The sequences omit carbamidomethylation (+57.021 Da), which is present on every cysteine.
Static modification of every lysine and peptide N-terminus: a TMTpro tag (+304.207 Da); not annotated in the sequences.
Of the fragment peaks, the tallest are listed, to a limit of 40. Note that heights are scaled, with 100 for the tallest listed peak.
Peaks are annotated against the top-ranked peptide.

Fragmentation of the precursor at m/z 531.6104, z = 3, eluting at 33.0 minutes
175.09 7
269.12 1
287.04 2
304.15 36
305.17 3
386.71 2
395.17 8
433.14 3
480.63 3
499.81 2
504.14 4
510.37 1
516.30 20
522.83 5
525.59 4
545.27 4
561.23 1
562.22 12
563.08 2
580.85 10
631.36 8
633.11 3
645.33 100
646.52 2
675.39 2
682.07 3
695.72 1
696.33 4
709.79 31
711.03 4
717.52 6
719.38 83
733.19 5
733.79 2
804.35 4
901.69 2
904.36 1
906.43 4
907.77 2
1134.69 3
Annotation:
| m/z | ion |
|---|---|
| 175.09 | y1 |
| 304.15 | y2 |
| 395.17 | y6^2 |
| 480.63 | b5^2 |
| 504.14 | y4 |
| 516.30 | y8^2 |
| 525.59 | precursor-18^3 |
| 562.22 | b2 |
| 563.08 | b2 13C |
| 580.85 | y9^2 or b7^2 |
| 633.11 | y5 |
| 645.33 | b8^2 |
| 675.39 | b3 |
| 709.79 | b9^2 |
| 804.35 | b4 |
Match: QELEREAEER (firm)
PTMs: only the fixed ones
Chemical formula: C59[13C]7H110N18[15N]2O25
Backbone bonds with an ion: 7 of 9
Protein match: Troponin I, cardiac muscle (TNNI3, P19429)
Taxon: Homo sapiens
Neutral mass: 1591.809 Da
Order not fixed by the main ion series: Q1-E2, A7-E8

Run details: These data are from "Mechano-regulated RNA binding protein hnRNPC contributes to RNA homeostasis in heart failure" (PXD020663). Sample: Homo sapiens. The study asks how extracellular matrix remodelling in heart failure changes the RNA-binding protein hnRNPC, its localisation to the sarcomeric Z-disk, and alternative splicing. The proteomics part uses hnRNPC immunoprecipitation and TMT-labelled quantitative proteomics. The digestion used trypsin. Instrument used: Orbitrap Fusion Lumos. Fragmentation used: CID. Low-resolution MS/MS; allow 0.5 m/z on fragment masses.